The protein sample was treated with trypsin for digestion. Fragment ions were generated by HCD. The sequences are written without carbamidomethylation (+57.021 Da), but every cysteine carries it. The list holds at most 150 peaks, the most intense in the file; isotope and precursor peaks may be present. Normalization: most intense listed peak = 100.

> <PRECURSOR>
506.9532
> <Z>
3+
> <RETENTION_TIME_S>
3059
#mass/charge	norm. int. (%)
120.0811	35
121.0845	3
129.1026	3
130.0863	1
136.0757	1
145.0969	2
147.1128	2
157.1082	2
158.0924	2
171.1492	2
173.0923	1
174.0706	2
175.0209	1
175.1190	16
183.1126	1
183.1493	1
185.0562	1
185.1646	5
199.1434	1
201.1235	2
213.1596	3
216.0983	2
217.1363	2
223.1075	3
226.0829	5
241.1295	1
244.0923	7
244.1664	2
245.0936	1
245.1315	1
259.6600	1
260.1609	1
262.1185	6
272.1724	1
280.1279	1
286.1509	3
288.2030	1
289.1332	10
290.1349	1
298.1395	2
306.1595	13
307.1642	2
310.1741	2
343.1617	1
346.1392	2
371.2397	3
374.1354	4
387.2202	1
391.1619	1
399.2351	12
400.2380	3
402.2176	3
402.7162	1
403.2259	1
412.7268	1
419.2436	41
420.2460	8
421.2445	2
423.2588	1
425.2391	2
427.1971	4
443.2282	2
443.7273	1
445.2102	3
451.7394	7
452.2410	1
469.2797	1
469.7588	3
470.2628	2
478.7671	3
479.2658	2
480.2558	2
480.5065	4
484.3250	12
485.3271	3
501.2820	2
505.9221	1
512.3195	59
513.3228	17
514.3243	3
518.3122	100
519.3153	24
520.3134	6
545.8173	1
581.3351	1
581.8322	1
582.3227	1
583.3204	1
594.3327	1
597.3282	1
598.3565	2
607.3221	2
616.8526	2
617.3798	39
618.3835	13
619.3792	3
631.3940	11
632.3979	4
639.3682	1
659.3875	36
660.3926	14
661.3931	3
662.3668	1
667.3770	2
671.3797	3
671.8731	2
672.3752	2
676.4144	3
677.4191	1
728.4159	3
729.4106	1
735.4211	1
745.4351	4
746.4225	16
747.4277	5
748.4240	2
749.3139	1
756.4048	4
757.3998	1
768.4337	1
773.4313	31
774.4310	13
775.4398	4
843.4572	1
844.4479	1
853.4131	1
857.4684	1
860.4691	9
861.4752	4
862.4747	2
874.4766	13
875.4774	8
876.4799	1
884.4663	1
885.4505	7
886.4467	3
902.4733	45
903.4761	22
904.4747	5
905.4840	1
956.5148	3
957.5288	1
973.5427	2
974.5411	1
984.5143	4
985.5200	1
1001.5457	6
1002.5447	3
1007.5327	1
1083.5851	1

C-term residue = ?
Arginine [R].

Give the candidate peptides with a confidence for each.
RELLFNEVVIMR, firm, 99%

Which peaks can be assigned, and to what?
mz,ion
120.08,F immonium
121.08,F immonium iso1
157.11,y1-H2O+
158.09,y1-NH3+
171.15,int VV-CO
175.12,y1+
185.16,int VI-CO
199.14,int VV
213.16,int VI
216.10,int NE-CO
217.14,int IM-CO
226.08,int NE-H2O
244.09,int NE
245.09,int NE iso1
245.13,int IM
259.66,y4++
260.16,y4++ iso1
262.12,int FN
286.15,b2+
289.13,y2-NH3+
290.13,y2-NH3+ iso1
306.16,y2+
307.16,y2+ iso1
343.16,int NEV
371.24,a3+
387.22,b6++
391.16,int FNE
399.24,b3+
400.24,b3+ iso1
402.22,y3-NH3+
419.24,y3+
420.25,y3+ iso1
443.23,b7-NH3++
443.73,b7-NH3++ iso1
451.74,b7++
452.24,b7++ iso1
484.33,a4+
485.33,a4+ iso1
512.32,b4+
513.32,b4+ iso1
514.32,b4+ iso2
518.31,y4+
519.32,y4+ iso1
617.38,y5+
618.38,y5+ iso1
631.39,a5+
632.40,a5+ iso1
659.39,b5+
660.39,b5+ iso1
661.39,b5+ iso2
728.42,y6-H2O+
745.44,a6+
746.42,y6+
747.43,y6+ iso1
756.40,b6-NH3+
773.43,b6+
774.43,b6+ iso1
775.44,b6+ iso2
860.47,y7+
861.48,y7+ iso1
862.47,y7+ iso2
874.48,a7+
875.48,a7+ iso1
876.48,a7+ iso2
884.47,b7-H2O+
885.45,b7-NH3+
886.45,b7-NH3+ iso1
902.47,b7+
903.48,b7+ iso1
904.47,b7+ iso2
905.48,b7+ iso3
973.54,a8+
974.54,a8+ iso1
984.51,b8-NH3+
985.52,b8-NH3+ iso1
1001.55,b8+
1002.54,b8+ iso1
1007.53,y8+
1083.59,b9-NH3+

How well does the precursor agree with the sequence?
The error is -0.7 ppm relative to the theoretical m/z of 506.9535.